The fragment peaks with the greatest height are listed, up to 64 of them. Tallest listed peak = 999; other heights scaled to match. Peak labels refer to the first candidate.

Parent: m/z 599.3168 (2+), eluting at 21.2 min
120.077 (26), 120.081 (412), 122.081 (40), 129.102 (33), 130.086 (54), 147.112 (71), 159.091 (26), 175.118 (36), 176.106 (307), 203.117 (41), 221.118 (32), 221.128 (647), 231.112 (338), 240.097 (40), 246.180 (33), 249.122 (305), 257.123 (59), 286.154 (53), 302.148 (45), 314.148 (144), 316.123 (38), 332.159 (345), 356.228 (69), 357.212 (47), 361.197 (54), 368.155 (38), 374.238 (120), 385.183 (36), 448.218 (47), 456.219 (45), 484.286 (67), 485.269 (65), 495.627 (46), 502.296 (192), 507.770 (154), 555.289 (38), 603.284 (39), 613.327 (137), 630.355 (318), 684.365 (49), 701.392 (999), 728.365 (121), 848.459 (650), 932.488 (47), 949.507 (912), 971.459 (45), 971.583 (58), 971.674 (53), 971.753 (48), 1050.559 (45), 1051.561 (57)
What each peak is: 147.112 is y1 +K | 246.180 is y2 +V | 374.238 is y3 +Q | 502.296 is y4 +Q | 630.355 is y5 +Q | 701.392 is y6 +A | 848.459 is y7 +F | 949.507 is y8 +T | 1050.559 is y9 +T | 249.122 is b2 +FT | 129.102 is y1-H2O | 130.086 is y1-NH3 | 356.228 is y3-H2O | 357.212 is y3-NH3 | 484.286 is y4-H2O | 485.269 is y4-NH3 | 613.327 is y5-NH3 | 684.365 is y6-NH3 | 932.488 is y8-NH3 | 231.112 is b2-H2O | 332.159 is b3-H2O | 221.128 is a2 | 257.123 is internal-QQ | 385.183 is internal-QQQ | 448.218 is internal-TFAQ | 456.219 is internal-AQQQ | 120.081 is imm(F) | 1051.561 is y9 isotope
Best candidate: FTTFAQQQVK, confident
PTMs: none | Error: +0.1 ppm | Cleavages seen: 9 of 9 | Protein: Uncharacterized protein (SS50377_17735, V6LE19) | Residues: 279-288 | Observed mass: 1196.619 Da | Order taken from the database: none

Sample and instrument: The sample was prepared from Spironucleus salmonicida. Sample conditions: extract: native anti-HA co-immunoprecipitation eluate. Cleaved with trypsin. Instrument of acquisition: Orbitrap Fusion Lumos.